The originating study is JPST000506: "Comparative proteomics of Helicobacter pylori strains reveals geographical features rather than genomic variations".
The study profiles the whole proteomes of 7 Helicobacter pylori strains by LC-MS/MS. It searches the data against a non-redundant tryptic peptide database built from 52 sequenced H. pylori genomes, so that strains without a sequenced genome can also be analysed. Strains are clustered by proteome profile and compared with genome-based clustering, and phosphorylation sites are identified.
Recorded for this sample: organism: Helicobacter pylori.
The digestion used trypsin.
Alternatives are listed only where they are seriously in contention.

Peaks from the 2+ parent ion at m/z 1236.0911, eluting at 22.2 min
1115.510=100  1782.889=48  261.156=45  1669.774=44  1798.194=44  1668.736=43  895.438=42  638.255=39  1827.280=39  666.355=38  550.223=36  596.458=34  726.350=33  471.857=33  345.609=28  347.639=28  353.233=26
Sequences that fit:
* FNQGGSVIYNYIGYWDGYLGGK (uncertain, 60%)
Peak identities:
1115.510=100(y10)  1782.889=48(?)  261.156=45(y3)  1669.774=44(?)  1798.194=44(?)  1668.736=43(y14)  895.438=42(y8)  638.255=39(?)  1827.280=39(?)  666.355=38(?)  550.223=36(?)  596.458=34(?)  726.350=33(?)  471.857=33(?)  345.609=28(?)  347.639=28(?)  353.233=26(?)